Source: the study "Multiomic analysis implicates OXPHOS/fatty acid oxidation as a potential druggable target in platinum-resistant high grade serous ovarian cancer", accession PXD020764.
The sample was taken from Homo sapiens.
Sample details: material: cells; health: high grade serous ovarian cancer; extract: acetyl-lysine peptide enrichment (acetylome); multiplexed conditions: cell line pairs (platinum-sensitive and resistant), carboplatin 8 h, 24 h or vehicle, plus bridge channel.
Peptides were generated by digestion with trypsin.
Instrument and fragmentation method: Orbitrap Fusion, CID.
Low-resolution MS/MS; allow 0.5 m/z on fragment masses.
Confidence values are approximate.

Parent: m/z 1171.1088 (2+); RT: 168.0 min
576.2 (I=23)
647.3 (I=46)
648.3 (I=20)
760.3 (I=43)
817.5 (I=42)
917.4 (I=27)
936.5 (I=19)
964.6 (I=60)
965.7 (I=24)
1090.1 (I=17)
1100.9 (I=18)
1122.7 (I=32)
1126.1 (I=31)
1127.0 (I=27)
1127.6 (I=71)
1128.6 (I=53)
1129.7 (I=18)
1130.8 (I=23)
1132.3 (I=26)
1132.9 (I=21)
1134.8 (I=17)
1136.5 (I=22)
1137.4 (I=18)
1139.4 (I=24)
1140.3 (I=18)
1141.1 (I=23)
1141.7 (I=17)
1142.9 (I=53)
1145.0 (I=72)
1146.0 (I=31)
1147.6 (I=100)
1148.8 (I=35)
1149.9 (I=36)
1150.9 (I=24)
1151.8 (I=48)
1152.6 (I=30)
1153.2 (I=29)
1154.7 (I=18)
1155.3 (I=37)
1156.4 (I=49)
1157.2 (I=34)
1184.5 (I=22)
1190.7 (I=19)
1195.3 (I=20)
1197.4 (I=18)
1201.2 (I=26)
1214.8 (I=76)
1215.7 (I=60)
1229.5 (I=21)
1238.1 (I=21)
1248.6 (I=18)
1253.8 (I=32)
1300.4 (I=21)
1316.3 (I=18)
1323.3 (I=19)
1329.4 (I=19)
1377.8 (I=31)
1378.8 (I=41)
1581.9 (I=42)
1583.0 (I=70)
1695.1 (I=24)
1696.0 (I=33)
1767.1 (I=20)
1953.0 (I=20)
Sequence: (+229.16)-C(+57.02)WALGFYPAEITLTWQR
Confidence: highly likely
Elemental formula: C108[13C]4H162N25[15N]O27S | Precursor error: +4.4 ppm | Intensity explained: 32% | Measured neutral mass: 2340.203 Da | Residues whose order the peaks leave open: C1-W2, P8-E10, I11-R17
Ions assigned: 576.2 b2, 647.3 b3, 648.3 b3 13C, 760.3 b4, 817.5 b5, 917.4 y7, 936.5 a6, 964.6 b6, 965.7 b6 13C, 1127.6 b7, 1128.6 b7 13C, 1214.8 y10, 1215.7 y10 13C, 1377.8 y11, 1581.9 y13, 1695.1 y14